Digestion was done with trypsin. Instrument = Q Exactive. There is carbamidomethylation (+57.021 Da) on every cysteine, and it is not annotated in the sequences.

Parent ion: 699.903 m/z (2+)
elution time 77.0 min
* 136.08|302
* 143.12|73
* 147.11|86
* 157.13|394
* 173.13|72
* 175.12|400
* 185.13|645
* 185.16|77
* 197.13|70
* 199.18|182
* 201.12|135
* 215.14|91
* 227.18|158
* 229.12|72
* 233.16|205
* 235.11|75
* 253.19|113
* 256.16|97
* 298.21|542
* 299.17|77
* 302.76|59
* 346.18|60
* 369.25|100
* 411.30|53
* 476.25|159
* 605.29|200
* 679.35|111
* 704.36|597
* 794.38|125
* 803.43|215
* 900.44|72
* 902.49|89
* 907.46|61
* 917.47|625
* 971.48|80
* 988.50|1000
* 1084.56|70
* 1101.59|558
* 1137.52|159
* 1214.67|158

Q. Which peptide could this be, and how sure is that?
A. {"ALLLANVVETAER": "99%"}

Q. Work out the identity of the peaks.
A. 175.12 -> y1; 476.25 -> y4; 605.29 -> y5; 704.36 -> y6; 803.43 -> y7; 917.47 -> y8; 988.50 -> y9; 1101.59 -> y10; 1214.67 -> y11; 185.13 -> b2; 298.21 -> b3; 411.30 -> b4; 900.44 -> y8-NH3; 971.48 -> y9-NH3; 1084.56 -> y10-NH3; 157.13 -> a2; 199.18 -> internal LL-CO; 201.12 -> internal VE-CO; 227.18 -> internal LL; 229.12 -> internal VE; 299.17 -> internal LAN

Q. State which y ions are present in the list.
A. y1, y4, y5, y6, y7, y8, y9, y10 and y11.

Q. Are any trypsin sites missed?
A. The peptide contains none.